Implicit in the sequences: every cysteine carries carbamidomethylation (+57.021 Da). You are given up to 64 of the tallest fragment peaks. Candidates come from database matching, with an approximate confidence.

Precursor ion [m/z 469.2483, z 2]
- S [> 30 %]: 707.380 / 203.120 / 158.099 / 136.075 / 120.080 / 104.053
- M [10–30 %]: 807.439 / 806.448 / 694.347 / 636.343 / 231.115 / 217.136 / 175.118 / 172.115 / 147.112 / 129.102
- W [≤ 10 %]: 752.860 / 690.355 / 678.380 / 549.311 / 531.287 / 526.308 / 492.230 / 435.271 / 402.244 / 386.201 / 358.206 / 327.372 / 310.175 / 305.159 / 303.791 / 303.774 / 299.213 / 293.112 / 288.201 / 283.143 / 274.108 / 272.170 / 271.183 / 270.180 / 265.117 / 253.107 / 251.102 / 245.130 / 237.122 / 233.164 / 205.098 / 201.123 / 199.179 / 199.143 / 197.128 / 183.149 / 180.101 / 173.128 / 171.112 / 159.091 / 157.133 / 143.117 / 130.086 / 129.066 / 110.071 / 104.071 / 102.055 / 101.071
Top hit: MVASNIFR
Probability: 0.99
Alternative assignments: -
PTMs: none
Monoisotopic mass: 936.4851 Da
Error: -3.3 ppm
Matched intensity: 50%
Bond coverage: 6 of 7
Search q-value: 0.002
Precursor neutral mass: 936.482 Da
Annotated peaks:
  104.053 imm(M)
  120.080 imm(F)
  143.117 internal VA-CO
  171.112 internal VA
  175.118 y1
  203.120 a2
  231.115 b2
  305.159 y2-NH3
  386.201 internal ASNI
  435.271 y3
  549.311 y4
  636.343 y5
  690.355 y6-NH3
  707.380 y6
  806.448 y7

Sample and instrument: The sample was taken from Actinia fragacea. Digestion was done with trypsin. The mass spectrometer used was Q Exactive HF, with HCD as the fragmentation method.